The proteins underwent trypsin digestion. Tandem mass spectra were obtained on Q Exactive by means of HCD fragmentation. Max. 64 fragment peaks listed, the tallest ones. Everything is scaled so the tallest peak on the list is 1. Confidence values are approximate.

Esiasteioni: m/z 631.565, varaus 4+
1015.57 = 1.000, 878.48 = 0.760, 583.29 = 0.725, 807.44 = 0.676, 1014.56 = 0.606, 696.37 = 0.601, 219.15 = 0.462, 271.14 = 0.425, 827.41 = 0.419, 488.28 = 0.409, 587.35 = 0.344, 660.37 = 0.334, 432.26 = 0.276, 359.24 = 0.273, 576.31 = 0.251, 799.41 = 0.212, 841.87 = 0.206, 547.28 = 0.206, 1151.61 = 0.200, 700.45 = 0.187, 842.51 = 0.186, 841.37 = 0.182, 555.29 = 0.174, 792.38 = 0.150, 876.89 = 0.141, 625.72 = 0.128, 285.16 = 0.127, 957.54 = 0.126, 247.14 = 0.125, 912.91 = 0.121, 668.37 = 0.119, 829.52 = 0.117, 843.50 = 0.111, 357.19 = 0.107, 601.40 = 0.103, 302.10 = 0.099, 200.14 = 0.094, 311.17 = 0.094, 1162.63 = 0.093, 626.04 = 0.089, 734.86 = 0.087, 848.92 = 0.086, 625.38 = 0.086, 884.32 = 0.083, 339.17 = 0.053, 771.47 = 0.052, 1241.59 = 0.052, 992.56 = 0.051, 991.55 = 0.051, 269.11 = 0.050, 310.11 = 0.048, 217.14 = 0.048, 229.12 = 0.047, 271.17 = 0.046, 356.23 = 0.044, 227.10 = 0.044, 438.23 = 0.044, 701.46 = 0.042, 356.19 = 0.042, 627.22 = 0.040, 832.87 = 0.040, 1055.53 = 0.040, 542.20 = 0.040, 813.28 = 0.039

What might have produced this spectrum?
ERAPELMIDGEMHGDAALVEAIR
Confidence in the match: confident
Competing matches: n/a

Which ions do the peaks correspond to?
227.10 is int PE, 229.12 is int ID, 269.11 is int MH, 271.17 is y2-NH3, 302.10 is int DGE, 310.11 is int HGD, 357.19 is b3, 359.24 is y3, 488.28 is y4, 555.29 is a5, 576.31 is y11++, 583.29 is b5, 587.35 is y5, 668.37 is a6, 696.37 is b6, 700.45 is y6, 734.86 is y14++, 771.47 is y7, 792.38 is y15++, 799.41 is a7, 827.41 is b7, 832.87 is b15-NH3++, 841.37 is b15++, 841.87 is b15++ 13C, 842.51 is y8, 848.92 is y16++, 876.89 is b16++, 957.54 is y9, 1014.56 is y10, 1055.53 is b9, 1151.61 is y11, 1241.59 is b11